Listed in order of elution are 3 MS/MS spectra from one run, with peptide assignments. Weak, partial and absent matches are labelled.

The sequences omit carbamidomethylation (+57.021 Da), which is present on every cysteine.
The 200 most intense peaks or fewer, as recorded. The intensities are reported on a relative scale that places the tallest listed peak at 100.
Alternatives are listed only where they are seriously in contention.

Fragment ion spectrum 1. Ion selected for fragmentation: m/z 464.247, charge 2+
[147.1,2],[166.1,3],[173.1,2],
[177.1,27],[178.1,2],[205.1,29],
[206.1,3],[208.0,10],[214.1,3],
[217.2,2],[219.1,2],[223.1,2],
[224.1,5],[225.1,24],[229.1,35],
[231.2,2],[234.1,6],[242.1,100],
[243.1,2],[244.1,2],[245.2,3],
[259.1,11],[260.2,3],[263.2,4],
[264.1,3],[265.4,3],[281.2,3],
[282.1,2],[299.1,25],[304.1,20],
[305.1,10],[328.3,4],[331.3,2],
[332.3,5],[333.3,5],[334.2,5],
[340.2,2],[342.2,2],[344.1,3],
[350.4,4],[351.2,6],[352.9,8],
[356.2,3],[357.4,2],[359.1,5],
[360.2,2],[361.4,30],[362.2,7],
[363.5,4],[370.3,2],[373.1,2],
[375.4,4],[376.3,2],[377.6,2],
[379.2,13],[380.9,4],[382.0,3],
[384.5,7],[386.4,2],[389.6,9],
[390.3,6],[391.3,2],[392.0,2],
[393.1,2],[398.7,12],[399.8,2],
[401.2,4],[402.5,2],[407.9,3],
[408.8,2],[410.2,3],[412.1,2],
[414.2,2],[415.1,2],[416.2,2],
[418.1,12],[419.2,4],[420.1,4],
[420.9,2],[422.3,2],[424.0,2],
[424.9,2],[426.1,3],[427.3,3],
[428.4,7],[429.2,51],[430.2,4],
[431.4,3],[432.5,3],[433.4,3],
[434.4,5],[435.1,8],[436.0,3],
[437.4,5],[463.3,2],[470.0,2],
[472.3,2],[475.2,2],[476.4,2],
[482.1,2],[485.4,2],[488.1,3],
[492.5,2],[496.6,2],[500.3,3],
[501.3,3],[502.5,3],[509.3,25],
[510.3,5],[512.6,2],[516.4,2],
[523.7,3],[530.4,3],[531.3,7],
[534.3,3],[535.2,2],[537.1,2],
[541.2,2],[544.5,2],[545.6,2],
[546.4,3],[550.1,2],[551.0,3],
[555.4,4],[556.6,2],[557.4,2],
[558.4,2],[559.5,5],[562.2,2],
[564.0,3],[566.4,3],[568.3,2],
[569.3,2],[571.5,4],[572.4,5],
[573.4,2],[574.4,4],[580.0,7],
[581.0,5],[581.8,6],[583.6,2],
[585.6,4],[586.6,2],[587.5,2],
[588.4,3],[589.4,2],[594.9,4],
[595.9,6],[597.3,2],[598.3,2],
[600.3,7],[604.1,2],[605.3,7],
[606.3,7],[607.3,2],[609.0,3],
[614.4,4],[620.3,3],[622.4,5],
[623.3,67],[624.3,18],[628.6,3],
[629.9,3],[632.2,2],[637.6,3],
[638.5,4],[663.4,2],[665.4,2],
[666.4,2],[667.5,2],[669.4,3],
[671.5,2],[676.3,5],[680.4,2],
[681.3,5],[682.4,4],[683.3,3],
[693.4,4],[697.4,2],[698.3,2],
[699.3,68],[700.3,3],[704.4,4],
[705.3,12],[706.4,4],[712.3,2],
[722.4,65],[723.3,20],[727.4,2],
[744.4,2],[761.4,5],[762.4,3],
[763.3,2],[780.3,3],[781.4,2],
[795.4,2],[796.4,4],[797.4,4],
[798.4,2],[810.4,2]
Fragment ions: a2 = 177.1, b2 = 205.1, y2 = 234.1, b3 = 304.1, y3 = 305.1, b4 = 418.1, b4 13C = 419.2, y5 = 509.3, y5 13C = 510.3, b6 = 622.4, y6 = 623.3, y6 13C = 624.3, b7 = 693.4, y7-NH3 = 705.3, y7-NH3 13C = 706.4, y7 = 722.4, y7 13C = 723.3, b8 = 780.3
Match: GFVNGFASK selected as M+1 - very likely, 90%
Explained intensity: 27%

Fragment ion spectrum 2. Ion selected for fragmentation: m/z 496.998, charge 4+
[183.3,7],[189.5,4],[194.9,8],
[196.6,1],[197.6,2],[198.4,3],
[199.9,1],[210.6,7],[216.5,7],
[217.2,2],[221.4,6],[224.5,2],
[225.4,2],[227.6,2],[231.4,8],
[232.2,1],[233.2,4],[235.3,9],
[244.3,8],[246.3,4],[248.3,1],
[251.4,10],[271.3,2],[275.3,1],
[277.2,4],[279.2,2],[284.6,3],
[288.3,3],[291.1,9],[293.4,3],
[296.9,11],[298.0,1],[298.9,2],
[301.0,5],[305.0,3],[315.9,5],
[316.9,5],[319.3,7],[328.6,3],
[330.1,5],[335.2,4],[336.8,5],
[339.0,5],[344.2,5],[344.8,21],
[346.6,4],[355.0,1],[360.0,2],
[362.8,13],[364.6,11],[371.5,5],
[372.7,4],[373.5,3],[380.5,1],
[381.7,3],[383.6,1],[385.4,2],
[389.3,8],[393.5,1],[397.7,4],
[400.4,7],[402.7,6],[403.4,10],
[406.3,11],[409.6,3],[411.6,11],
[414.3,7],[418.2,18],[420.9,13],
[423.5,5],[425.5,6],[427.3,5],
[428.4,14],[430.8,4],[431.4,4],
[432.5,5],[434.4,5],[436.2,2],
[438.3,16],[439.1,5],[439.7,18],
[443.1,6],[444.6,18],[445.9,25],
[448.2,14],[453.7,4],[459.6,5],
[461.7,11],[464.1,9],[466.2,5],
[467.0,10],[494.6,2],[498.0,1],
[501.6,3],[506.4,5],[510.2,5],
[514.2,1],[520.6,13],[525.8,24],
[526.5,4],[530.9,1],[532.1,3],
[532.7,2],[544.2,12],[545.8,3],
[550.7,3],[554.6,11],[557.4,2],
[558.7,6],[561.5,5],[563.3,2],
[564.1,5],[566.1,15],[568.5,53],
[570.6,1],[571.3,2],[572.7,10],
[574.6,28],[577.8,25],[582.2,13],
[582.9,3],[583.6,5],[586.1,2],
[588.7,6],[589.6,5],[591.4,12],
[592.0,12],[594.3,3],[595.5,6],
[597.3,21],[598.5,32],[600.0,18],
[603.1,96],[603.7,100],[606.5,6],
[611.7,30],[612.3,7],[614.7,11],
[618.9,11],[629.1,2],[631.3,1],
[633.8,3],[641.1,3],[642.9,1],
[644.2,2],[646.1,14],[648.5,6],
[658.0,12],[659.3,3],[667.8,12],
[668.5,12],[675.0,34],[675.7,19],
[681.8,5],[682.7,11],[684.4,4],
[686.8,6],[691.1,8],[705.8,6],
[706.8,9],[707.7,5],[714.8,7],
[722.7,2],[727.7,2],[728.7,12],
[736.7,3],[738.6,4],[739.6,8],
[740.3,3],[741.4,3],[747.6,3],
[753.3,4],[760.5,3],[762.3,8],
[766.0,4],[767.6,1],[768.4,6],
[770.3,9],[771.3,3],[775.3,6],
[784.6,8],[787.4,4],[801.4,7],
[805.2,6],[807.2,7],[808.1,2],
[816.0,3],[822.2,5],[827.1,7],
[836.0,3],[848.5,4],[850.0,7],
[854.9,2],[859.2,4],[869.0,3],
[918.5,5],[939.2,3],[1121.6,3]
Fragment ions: none
Match: none found

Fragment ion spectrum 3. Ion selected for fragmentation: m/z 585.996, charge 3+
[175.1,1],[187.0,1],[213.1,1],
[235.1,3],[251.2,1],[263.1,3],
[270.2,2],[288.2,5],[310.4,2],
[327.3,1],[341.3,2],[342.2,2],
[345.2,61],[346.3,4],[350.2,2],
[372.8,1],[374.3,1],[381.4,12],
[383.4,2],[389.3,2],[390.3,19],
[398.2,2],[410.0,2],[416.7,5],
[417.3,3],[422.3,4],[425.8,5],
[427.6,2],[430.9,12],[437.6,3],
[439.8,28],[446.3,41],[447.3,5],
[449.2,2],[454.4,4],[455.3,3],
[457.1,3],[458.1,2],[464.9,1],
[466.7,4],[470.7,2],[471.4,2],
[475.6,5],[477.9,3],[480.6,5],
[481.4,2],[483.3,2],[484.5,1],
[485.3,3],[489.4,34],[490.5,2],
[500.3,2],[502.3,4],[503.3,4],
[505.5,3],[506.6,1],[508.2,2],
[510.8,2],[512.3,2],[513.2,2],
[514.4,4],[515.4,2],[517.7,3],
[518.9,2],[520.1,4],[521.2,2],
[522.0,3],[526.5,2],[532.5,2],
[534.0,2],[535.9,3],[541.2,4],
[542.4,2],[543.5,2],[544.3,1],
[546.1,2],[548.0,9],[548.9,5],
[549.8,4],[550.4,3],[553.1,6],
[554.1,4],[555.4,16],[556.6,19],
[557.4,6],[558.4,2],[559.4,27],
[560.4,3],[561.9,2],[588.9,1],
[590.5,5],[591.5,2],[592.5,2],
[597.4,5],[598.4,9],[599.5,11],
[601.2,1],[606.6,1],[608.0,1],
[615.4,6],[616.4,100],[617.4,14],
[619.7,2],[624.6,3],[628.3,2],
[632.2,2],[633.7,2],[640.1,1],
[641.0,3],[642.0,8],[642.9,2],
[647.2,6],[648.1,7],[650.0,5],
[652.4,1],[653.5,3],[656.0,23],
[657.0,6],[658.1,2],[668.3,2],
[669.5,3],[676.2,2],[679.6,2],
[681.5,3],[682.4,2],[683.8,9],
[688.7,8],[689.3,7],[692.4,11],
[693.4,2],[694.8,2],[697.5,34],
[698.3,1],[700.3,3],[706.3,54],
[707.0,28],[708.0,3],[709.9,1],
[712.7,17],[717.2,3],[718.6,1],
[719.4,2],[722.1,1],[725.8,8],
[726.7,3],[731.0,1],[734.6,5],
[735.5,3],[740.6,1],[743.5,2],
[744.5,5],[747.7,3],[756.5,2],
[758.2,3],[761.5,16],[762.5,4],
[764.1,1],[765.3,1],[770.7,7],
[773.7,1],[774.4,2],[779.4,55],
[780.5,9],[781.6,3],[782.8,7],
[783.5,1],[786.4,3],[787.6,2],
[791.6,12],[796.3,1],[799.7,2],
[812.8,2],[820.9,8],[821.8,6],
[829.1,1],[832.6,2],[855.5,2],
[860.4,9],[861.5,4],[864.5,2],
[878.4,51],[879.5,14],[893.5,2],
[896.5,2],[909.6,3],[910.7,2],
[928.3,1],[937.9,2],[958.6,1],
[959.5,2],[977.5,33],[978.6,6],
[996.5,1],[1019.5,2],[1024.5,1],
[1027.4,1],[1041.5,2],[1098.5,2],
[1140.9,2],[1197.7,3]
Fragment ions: y2 = 288.2, y3 = 345.2, y7^2 = 390.3, b8-H2O^2 or y8-H2O^2 = 430.9, y8^2 or b8^2 = 439.8, y4 = 446.3, y4 13C = 447.3, b9^2 = 489.4, y5 = 559.4, y5 13C = 560.4, y6-H2O = 598.4, b11^2 = 599.5, y6 = 616.4, y6 13C = 617.4, b12^2 = 656.0, b13-H2O^2 = 697.5, b13^2 = 706.3, b14-H2O^2 = 725.8, y7-H2O = 761.5, y7-H2O 13C = 762.5, y7 = 779.4, y7 13C = 780.5, b15^2 = 791.6, b8-H2O = 860.4, b8-H2O 13C = 861.5, b8 or y8 = 878.4, b9 = 977.5, b9 13C = 978.6
Match: LHVVNN[Deamidated]SIVYGLTGLR - likely, 75%; or LHVVN[Deamidated]NSIVYGLTGLR - long shot, 20%

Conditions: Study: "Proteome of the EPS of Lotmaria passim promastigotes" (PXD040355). The study characterises the protein composition of extracellular polymeric substances (EPS) with extracellular vesicles secreted by promastigotes of the honeybee trypanosomatid parasite Lotmaria passim. EPS from late-log cultures was collected by ultracentrifugation and profiled by LC-MS/MS, and the protein list was compared with published vesicle proteomes of other trypanosomatids. Protease for the digest: trypsin. Acquisition details: instrument LTQ Orbitrap Velos, fragmentation CID. Fragment m/z values are accurate only to about 0.5.